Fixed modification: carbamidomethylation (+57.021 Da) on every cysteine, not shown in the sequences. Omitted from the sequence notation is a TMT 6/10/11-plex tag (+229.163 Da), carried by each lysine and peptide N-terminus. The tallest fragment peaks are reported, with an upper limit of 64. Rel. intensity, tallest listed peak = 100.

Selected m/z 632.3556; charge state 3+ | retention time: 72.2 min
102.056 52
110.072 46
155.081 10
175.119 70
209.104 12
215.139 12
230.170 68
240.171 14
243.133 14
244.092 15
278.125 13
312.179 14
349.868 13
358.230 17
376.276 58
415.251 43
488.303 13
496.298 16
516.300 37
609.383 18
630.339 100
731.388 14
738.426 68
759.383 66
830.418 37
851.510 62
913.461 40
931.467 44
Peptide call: GAGTNEATIIEILAHR, 0.99
Chemical formula: C79[13C]4H140N23[15N]O26; Theoretical neutral mass: 1894.0475 Da; Backbone bonds with an ion: 13 of 15; From protein: Annexin A4 isoform X1 (anxa4, A0AC58GJ28); Residues: 31-46; Organism: Danio rerio; Precursor neutral mass: 1894.045 Da
Explained peaks: y1 (175.119), y2 (312.179), y4 (496.298), y5 (609.383), y6 (738.426), y7 (851.510), b2 (358.230), b3 (415.251), b4 (516.300), b5 (630.339), b6 (759.383), b7 (830.418), b8 (931.467), b8-H2O (913.461), a4 (488.303), a6 (731.388), int(AH) (209.104), int(TI) (215.139), int(IE) (243.133), int(NE) (244.092), imm(E) (102.056), imm(H) (110.072), tag ion (230.170)

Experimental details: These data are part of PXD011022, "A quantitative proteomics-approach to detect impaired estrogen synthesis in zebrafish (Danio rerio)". Origin (species): Danio rerio. Sample conditions: material: testis; time: 21 days exposure. Peptides were generated by digestion with trypsin. Run on Q Exactive.